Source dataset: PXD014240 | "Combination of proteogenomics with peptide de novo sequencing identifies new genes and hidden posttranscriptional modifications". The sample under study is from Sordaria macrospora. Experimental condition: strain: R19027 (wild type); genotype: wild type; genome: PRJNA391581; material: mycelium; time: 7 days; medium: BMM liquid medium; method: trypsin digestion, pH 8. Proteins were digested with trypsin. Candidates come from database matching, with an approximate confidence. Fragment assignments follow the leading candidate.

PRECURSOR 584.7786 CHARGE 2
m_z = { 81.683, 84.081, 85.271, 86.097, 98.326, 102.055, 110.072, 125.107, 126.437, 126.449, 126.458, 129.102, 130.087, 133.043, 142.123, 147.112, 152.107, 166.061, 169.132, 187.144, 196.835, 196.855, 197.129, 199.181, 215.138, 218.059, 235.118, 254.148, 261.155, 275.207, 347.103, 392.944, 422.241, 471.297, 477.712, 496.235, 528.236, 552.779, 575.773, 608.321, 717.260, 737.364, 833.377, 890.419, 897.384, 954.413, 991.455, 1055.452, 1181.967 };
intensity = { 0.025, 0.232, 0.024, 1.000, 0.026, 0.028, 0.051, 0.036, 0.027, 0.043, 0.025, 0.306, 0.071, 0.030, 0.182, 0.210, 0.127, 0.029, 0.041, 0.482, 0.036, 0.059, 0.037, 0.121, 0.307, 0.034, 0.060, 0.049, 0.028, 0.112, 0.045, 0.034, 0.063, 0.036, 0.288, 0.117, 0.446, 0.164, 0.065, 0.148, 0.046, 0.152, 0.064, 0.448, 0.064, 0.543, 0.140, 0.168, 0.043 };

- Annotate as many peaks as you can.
  147.11 [y1 +K], 275.21 [y2 +K], 422.24 [y3 +M(ox)], 608.32 [y4 +W], 737.36 [y5 +E], 897.38 [y6 +C(cam)], 954.41 [y7 +G], 477.71 [y7++], 1055.45 [y8 +T], 528.24 [y8++], 215.14 [b2 +LT], 129.10 [y1-H2O], 130.09 [y1-NH3], 890.42 [y7-CH4SO], 496.24 [y8-CH4SO++], 197.13 [b2-H2O], 254.15 [b3-H2O], 187.14 [a2], 552.78 [p-CH4SO++], 575.77 [p-H2O++], 218.06 [int(GC(cam))], 347.10 [int(GC(cam)E)], 84.08 [immonium K-NH3], 86.10 [immonium L/I], 102.06 [immonium E], 133.04 [immonium C(cam)]

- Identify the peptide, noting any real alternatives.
  LTGC(cam)EWM(ox)KK (0.99)

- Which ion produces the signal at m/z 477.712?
  The signal at m/z 477.712 is annotated y7++: the last 7 residues (GCEWMKK), charge 2+.

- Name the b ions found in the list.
  b2.

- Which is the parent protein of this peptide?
  Uncharacterized protein (SMACR_03041, A0A8S8ZVW5), residues 88 to 96.

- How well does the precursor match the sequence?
  Taking 584.7781 as the calculated m/z, the error equals +0.9 ppm.